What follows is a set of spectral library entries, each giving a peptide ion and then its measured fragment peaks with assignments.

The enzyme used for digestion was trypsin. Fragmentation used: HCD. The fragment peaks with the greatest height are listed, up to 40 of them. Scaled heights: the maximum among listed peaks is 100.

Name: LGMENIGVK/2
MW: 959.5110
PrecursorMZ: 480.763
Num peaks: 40
104.0528 16 imm M
110.0712 27
120.0807 6
129.1022 100 y1-H2O
130.0862 9 y1-NH3
143.1178 10 a2
147.1127 18 y1
157.0970 16 internal GV
171.1126 15 b2
178.3184 9
183.1490 6
186.0872 20
211.1439 4
221.1283 6
223.1551 5
246.1810 6 y2
251.1500 8
303.2025 17 y3
305.1817 10
391.2083 4
395.7098 5 y7^2+
408.2351 8
416.2865 7 y4
420.2082 5
436.2298 13
484.2534 5
491.2455 5
493.2581 9
530.3291 14 y5
544.2758 5
545.2383 5 b5
638.3135 12
641.3603 5 y6-H2O
642.3401 15 y6-NH3
659.3712 31 y6
668.3903 4
672.3915 6
751.3972 5
790.4113 29 y7
847.4327 96 y8
Estimated confidence: 99%

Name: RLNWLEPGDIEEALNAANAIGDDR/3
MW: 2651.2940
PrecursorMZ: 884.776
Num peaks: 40
175.1187 17 y1
178.3163 43
178.3227 10
217.1367 9
270.1082 13 internal PGD
290.1456 19 y2
462.1942 28 y4
512.2354 13 internal PGDIE
575.2782 17 y5
641.2769 20 internal PGDIEE
646.3157 19 y6
683.3980 16 b5
727.3627 10
731.3669 8
760.3592 26 y7
762.3785 10 b13^2+
762.8795 14 b13^2+ isotope
812.4406 100 b6
831.3955 52 y8
902.4329 29 y9
911.4593 15 b16^2+
931.4827 18
972.5101 13
999.4497 9 y10-NH3
1016.4743 56 y10
1039.5184 9 b19^2+
1063.5219 11 b9-H2O
1064.5209 15 b9-NH3
1081.5411 31 b9
1112.5345 8 y11-NH3
1125.5917 16
1129.5566 21 y11
1188.6190 23
1194.6238 20 b10
1196.6320 22
1200.5964 15 y12
1224.5487 8
1323.6671 14 b11
1453.7157 8
1523.7458 17 b13
Estimated confidence: 99%